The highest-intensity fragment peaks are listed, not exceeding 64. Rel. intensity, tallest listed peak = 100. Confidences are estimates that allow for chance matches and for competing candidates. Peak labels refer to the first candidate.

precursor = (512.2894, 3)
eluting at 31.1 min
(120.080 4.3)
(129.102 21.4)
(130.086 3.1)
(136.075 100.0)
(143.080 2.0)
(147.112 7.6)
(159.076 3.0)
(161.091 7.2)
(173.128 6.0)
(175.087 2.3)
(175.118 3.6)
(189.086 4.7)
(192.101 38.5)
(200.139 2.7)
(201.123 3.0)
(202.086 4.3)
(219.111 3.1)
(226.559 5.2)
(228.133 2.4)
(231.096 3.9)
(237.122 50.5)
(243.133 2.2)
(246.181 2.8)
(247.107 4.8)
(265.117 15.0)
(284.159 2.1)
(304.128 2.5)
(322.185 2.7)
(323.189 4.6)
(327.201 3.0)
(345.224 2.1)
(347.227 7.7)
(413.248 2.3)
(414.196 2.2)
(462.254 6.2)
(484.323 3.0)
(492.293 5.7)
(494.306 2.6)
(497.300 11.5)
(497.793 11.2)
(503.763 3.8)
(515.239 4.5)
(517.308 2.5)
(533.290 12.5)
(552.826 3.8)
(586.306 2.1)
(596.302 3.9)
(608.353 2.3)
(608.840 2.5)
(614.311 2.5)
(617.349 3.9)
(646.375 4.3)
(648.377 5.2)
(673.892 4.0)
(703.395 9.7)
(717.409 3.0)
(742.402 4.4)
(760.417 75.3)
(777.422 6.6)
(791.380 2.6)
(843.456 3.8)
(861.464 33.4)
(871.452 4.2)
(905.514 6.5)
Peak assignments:
ion	m/z
imm F	120.080
a2	161.091
y1	175.118
b2	189.086
b3-H2O	284.159
y3	345.224
y4	492.293
y9²⁺	517.308
y10²⁺	552.826
y11-NH3²⁺	608.840
y11²⁺	617.349
y6	648.377
y12²⁺	673.892
y13²⁺	717.409
y7	777.422
y8	905.514
Proposed peptide: TSLEAKKEGVFLGR
Reliability: high, 90%
Modified residues: none | Precursor mass error: -3.3 ppm | Matched intensity: 12% | Bond coverage: 11 of 13 | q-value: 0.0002 | Organism: Fervidobacterium pennivorans | Neutral mass: 1533.846 Da
Likely also present: YTGGLADTVK, charge 2, m/z 512.77; its peaks: y1 147.112, y2 246.181, b2 265.117, y3 347.227, y4 462.254, y5 533.290, y6 646.375, y7 703.395, y8 760.417, y9 861.464

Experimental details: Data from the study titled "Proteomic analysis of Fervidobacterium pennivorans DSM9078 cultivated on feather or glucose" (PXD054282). Species: Fervidobacterium pennivorans DSM 9078. Experimental condition: strain: DSM 9078; genome: CP003260. Digestion was done with trypsin. The instrument was Orbitrap Exploris 480.